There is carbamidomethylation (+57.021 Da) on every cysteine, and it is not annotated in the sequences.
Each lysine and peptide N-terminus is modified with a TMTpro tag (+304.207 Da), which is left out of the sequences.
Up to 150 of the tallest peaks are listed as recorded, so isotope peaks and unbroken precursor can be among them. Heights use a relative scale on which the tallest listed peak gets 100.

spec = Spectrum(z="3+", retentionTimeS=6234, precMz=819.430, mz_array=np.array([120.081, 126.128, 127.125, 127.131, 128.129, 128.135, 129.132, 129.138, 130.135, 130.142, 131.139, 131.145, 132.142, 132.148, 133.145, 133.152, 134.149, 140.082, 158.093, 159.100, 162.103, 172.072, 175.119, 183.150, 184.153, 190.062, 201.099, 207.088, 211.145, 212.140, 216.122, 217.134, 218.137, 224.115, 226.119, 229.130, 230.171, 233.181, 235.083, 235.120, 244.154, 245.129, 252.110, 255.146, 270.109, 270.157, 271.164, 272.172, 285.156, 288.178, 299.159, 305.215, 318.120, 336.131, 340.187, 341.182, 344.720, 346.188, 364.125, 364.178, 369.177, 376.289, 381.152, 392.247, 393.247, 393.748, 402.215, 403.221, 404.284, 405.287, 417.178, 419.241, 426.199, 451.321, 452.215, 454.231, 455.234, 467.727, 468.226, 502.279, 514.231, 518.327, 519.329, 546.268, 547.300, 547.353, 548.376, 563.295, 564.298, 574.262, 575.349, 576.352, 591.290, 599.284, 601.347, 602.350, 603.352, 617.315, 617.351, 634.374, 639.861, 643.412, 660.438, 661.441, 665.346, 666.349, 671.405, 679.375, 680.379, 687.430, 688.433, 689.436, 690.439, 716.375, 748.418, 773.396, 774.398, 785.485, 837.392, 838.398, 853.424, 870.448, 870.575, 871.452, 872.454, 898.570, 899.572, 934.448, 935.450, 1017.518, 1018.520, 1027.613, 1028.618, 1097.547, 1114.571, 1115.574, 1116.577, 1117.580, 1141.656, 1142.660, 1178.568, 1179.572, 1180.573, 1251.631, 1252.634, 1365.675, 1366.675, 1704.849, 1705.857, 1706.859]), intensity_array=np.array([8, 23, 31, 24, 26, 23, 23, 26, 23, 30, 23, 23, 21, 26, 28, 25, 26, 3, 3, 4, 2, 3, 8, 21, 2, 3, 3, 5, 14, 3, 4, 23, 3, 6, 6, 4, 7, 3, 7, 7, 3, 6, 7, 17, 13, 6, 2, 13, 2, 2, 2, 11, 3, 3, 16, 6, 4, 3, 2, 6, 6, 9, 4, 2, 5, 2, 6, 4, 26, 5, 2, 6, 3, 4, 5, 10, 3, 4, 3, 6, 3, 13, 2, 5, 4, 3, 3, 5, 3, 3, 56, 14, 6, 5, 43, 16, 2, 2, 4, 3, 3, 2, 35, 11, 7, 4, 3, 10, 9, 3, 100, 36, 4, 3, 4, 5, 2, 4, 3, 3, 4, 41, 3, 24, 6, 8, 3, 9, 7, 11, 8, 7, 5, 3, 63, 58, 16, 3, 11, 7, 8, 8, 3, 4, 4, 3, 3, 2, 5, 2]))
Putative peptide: VNGLPIENHPFPGDVM(+15.99)FPR - 99%
Mods: oxidation on M16; Chemical formula: C106[13C]7H171N27[15N]2O30S; Share of listed intensity explained: 82%; Backbone bonds with an ion: 15 of 18; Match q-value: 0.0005; Precursor neutral mass: 2455.268 Da
Assignments: 120.081 F immonium; 126.128 reporter ion; 127.125 reporter ion; 127.131 reporter ion; 128.129 reporter ion; 128.135 reporter ion; 129.132 reporter ion; 129.138 reporter ion; 130.135 reporter ion; 130.142 reporter ion; 131.139 reporter ion; 131.145 reporter ion; 132.142 reporter ion; 132.148 reporter ion; 133.145 reporter ion; 133.152 reporter ion; 134.149 reporter ion; 158.093 y1-NH3; 175.119 y1; 255.146 y2-NH3; 270.109 internal PGD; 272.172 y2; 285.156 internal NGL; 305.215 tag ion; 340.187 internal PIE; 369.177 internal PGDV; 376.289 a1; 381.152 internal ENH; 402.215 y3-NH3; 404.284 b1; 405.287 b1 isotope; 417.178 internal FPGD; 419.241 y3; 454.231 internal PIEN; 455.234 internal PIEN isotope; 467.727 y8++; 468.226 y8++ isotope; 502.279 y4-CH4SO; 514.231 internal PFPGD; 518.327 b2; 519.329 b2 isotope; 547.353 a3; 575.349 b3; 576.352 b3 isotope; 591.290 internal PIENH; 601.347 y5-CH4SO; 602.350 y5-CH4SO isotope; 603.352 y5-CH4SO 2nd isotope; 639.861 b9++; 660.438 a4; 661.441 a4 isotope; 665.346 y5; 666.349 y5 isotope; 671.405 b4-NH3; 688.433 b4; 689.436 b4 isotope; 690.439 b4 2nd isotope; 716.375 y6-CH4SO; 773.396 y7-CH4SO; 774.398 y7-CH4SO isotope; 785.485 b5; 837.392 y7; 838.398 y7 isotope; 870.448 y8-CH4SO; 870.575 a6; 871.452 y8-CH4SO isotope; 872.454 y8-CH4SO 2nd isotope; 898.570 b6; 899.572 b6 isotope; 934.448 y8; 935.450 y8 isotope; 1017.518 y9-CH4SO; 1018.520 y9-CH4SO isotope; 1027.613 b7; 1028.618 b7 isotope; 1114.571 y10-CH4SO; 1115.574 y10-CH4SO isotope; 1116.577 y10-CH4SO 2nd isotope; 1117.580 y10-CH4SO 3rd isotope; 1141.656 b8; 1142.660 b8 isotope; 1178.568 y10; 1179.572 y10 isotope; 1180.573 y10 2nd isotope; 1251.631 y11-CH4SO; 1252.634 y11-CH4SO isotope; 1365.675 y12-CH4SO; 1366.675 y12-CH4SO isotope; 1704.849 y15-CH4SO; 1705.857 y15-CH4SO isotope; 1706.859 y15-CH4SO 2nd isotope

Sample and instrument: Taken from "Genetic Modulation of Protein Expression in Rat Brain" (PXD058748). Source organism: Rattus norvegicus. Sample conditions: material: whole brain. Proteins were digested with trypsin. Spectra were acquired by HCD fragmentation; the instrument was Orbitrap Fusion.